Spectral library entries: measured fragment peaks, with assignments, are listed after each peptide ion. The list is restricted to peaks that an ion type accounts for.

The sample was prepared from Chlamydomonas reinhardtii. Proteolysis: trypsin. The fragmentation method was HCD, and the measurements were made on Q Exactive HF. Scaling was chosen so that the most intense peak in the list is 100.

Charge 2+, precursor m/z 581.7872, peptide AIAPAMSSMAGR
157.134 79 a2+
158.092 10 y1-NH3+
175.119 58 y1+
185.129 100 b2+
232.139 9 y2+
240.134 12 internal APA
256.165 12 b3+
300.139 10 internal PAM
434.219 9 y4+
454.211 43 y9++
521.253 14 y5+
608.284 52 y6+
739.321 55 y7+
810.355 49 y8+
907.412 60 y9+
960.434 8 y10-H2O+
978.443 26 y10+
Estimated probability: 90%

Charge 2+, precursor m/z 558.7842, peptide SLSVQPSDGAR
101.071 19 Imm-Q
129.066 10 internal GA
157.097 9 internal PS-CO
158.092 12 y1-NH3+
159.113 42 internal SV-CO
169.098 9 internal SV-H2O
173.129 85 a2+
175.119 54 y1+
185.092 13 internal PS
187.108 35 internal SV
201.123 52 b2+
228.134 9 internal VQ
246.156 11 y2+
270.145 52 b3-H2O+
282.181 33 internal LSV-H2O
288.154 23 b3+
297.153 9 internal SVQ-H2O
300.191 12 internal LSV
303.177 44 y3+
315.167 11 internal SVQ
356.672 10 y7-H2O++
369.213 13 b4-H2O+
602.289 100 y6+
713.324 13 y7-NH3+
730.344 25 y7+
829.419 15 y8+
916.446 28 y9+
Estimated probability: 90%

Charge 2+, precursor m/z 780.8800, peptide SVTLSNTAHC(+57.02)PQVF
101.071 7 Imm-Q
110.071 12 Imm-H
120.081 18 Imm-F
159.113 100 a2+
166.086 13 y1+
187.108 67 b2+
187.144 46 internal TL-CO
215.139 21 internal TL
226.118 20 internal PQ
265.154 17 y2+
270.145 49 b3-H2O+
288.156 61 b3+
298.098 11 internal HC(+57.02)
302.170 8 internal TLS
369.130 8 internal AHC(+57.02)
383.228 19 b4-H2O+
470.181 6 internal TAHC(+57.02)
584.774 5 b11++
650.293 5 y5+
787.353 8 y6+
911.452 6 b9+
1071.477 10 b10+
1073.482 7 y9+
1160.505 11 y10+
1296.584 11 b12+
Estimated probability: 99%